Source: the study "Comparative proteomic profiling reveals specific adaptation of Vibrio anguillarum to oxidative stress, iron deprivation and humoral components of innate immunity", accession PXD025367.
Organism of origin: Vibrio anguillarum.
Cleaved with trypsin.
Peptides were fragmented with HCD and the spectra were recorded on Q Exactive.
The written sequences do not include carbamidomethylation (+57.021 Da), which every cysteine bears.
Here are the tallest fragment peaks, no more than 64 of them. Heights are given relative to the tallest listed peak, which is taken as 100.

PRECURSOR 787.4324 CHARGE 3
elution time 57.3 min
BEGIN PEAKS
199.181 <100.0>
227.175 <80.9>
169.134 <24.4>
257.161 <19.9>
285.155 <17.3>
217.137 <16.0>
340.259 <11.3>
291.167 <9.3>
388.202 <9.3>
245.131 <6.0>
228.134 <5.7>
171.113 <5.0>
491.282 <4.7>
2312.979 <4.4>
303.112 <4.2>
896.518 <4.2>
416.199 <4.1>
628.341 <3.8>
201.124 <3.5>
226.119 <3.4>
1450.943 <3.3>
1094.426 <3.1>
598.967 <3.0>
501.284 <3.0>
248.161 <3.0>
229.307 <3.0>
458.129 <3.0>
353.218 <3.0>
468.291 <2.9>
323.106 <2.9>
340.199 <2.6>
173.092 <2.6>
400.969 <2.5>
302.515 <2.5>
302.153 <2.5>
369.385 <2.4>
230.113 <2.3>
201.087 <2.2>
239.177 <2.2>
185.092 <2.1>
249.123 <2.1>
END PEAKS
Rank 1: LLIMGGGIIGLEMATVYHSLGSK 60%; something unlisted 40%
Precursor neutral mass: 2359.275 Da
Ions assigned: 171.11 = internal GI, 173.09 = internal AT, 199.18 = a2, 201.12 = internal TV, 217.14 = internal IM-CO, 227.18 = b2, 228.13 = internal GGI, 245.13 = internal IM, 285.16 = internal GGGI, 291.17 = y3, 302.15 = internal IMG, 303.11 = internal MGGG, 340.26 = b3, 491.28 = y5, 628.34 = y6